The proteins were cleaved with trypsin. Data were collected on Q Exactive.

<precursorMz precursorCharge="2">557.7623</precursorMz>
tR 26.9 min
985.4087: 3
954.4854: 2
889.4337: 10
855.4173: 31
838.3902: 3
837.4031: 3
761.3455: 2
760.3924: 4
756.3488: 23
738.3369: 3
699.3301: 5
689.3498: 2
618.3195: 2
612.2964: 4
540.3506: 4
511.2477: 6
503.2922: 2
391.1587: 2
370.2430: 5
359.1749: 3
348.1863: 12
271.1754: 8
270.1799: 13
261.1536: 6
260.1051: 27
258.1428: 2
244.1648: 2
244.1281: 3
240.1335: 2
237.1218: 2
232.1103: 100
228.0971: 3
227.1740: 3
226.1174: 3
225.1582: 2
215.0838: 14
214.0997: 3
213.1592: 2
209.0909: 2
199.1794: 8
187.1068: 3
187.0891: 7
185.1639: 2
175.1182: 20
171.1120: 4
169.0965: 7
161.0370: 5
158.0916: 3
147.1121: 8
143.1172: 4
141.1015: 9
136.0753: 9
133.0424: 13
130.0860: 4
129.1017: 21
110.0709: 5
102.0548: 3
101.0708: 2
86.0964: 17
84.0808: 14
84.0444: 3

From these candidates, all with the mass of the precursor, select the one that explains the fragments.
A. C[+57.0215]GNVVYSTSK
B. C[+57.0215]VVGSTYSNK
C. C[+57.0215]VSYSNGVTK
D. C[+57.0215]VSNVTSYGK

Option: B; peptide: C[+57.0215]VVGSTYSNK.

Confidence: high
Peak assignments: immonium K-NH3 = 84.0808; y1-H2O = 129.1017; y1-NH3 = 130.0860; a1 = 133.0424; immonium Y = 136.0753; y1 = 147.1121; a2 = 232.1103; y2-NH3 = 244.1281; b2 = 260.1051; y2 = 261.1536; y3 = 348.1863; b3 = 359.1749; y4 = 511.2477; y5 = 612.2964; y6 = 699.3301; y7-H2O = 738.3369; y7 = 756.3488; y8-H2O = 837.4031; y8-NH3 = 838.3902; y8 = 855.4173; y9 = 954.4854